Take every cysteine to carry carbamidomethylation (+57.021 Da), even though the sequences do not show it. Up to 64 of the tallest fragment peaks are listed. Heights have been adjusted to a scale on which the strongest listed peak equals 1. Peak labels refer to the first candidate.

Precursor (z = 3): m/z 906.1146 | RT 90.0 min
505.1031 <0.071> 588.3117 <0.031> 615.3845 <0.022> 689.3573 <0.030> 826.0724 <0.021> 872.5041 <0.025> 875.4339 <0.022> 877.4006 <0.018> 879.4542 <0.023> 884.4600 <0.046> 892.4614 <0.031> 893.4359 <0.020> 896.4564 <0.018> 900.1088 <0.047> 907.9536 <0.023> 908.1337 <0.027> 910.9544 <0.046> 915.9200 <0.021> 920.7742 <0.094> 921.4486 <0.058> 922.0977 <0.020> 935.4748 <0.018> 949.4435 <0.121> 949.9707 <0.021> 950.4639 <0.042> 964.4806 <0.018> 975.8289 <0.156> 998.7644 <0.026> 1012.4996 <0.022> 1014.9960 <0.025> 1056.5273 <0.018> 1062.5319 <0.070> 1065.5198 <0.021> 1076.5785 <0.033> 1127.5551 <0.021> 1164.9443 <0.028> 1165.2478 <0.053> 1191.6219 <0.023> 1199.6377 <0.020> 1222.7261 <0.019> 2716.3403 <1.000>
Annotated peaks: 2716.3403 precursor, 949.4435 y8, 1062.5319 y9, 900.1088 precursor-H2O 3+, 910.9544 y16 2+, 588.3117 y5, 689.3573 y6, 879.4542 b8-NH3, 896.4564 b8
Proposed sequence: EIPTVENIQDTVESVLMETQIDGR
Confidence in the match: 60%
Other possibilities: nothing close
Measured neutral mass: 2715.322 Da

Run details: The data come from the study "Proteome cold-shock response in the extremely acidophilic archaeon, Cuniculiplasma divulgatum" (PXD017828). The sample derives from Cuniculiplasma divulgatum. Recorded for this sample: strain: S5 (JCM 30642T); material: cells; medium: modified DSMZ medium 88. Proteolytic enzyme: trypsin.